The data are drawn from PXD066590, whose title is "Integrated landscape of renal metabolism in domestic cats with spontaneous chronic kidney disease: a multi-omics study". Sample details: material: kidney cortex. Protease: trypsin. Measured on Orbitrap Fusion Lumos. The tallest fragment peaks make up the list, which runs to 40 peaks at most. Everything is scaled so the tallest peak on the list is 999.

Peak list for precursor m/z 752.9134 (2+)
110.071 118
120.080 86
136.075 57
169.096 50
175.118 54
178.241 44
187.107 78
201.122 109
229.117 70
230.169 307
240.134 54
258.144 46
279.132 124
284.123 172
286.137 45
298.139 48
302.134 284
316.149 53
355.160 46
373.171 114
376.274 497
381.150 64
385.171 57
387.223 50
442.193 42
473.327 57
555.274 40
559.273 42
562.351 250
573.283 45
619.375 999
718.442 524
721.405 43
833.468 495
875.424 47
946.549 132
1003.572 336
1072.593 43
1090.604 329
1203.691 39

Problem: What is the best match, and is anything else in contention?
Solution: VSDLSGLDVGWK[+229.1629] (high)

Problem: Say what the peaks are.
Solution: 376.274 y1, 562.351 y2, 619.375 y3, 718.442 y4, 833.468 y5, 946.549 y6, 1003.572 y7, 1090.604 y8, 1203.691 y9, 187.107 b2, 302.134 b3, 559.273 b6, 1072.593 y8-H2O, 169.096 b2-H2O, 284.123 b3-H2O, 201.122 int. LS, 229.117 int. DL, 240.134 int. LSG-H2O, 258.144 int. LSG, 286.137 int. GLD, 298.139 int. SDL-H2O, 316.149 int. SDL, 373.171 int. DLSG, 230.169 cleaved tag